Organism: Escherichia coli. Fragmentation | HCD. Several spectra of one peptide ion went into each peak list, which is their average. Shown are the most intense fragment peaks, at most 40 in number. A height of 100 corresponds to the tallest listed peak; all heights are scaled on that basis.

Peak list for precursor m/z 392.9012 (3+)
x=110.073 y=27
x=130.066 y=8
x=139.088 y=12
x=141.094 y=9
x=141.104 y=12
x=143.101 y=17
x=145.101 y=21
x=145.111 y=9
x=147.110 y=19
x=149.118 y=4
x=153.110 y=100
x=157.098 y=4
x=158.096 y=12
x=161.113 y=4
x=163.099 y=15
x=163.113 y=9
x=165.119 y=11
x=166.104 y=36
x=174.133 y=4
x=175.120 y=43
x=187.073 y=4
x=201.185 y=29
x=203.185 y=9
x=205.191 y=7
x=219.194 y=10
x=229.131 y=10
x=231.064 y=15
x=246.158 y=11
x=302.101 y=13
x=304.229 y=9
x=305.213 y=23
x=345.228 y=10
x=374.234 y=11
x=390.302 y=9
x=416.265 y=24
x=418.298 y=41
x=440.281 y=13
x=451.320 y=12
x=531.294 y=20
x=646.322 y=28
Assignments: y1+ 175.120, y2+ 246.158, y3+ 345.228, y4+ 416.265, y5+ 531.294, y6+ 646.322, b1+ 418.298, y1-NH3+ 158.096, y2-NH3+ 229.131, a1+ 390.302, int. DDA 302.101, whole tag 305.213
Sequences that fit:
- [+304.2054]-IIDDAVAR 99%
Modifications: an iTRAQ 8-plex tag on the N-terminus | Elemental formula: C44[13C]7H89N14[15N]O16 | Matched intensity: 36% | Cleavages seen: 7 of 7 | Protein match: GMP synthase [glutamine-hydrolyzing] (guaA, P04079) | Location: 213-220 | Order not shown by the fragments: none